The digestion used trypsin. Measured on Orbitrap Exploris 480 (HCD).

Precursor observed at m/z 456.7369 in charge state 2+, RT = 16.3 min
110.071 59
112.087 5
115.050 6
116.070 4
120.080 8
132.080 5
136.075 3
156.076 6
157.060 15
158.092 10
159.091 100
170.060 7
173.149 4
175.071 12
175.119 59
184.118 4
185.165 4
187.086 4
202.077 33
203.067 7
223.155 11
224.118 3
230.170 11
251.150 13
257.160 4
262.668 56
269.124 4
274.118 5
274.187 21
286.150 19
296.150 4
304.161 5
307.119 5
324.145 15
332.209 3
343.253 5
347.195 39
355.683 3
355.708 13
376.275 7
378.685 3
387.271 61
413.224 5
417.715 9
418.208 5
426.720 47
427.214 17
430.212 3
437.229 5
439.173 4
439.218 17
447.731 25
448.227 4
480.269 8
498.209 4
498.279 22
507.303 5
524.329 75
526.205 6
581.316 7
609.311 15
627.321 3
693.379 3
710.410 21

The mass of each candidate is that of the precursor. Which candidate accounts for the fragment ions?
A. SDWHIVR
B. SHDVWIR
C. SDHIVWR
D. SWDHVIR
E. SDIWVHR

Best fit: A

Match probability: 0.99
Fragment matches: {"y1": 175.119, "y2": 274.187, "y3": 387.271, "y4": 524.329, "y4^2+": 262.668, "y5": 710.410, "y5^2+": 355.708, "y6^2+": 413.224, "b2": 203.067, "b4": 526.205, "y1-NH3": 158.092, "y2-NH3": 257.160, "y4-NH3": 507.303, "y5-NH3": 693.379, "y5-NH3^2+": 347.195, "a2": 175.071, "a4": 498.209, "p-H2O^2+": 447.731, "p-NH3^2+": 448.227, "internal-HI-CO": 223.155, "internal-HI": 251.150, "internal-WH-CO": 296.150, "internal-WH": 324.145, "internal-WHI": 437.229, "internal-DWH": 439.173, "H immonium": 110.071, "R-NH3 immonium": 112.087, "W immonium": 159.091}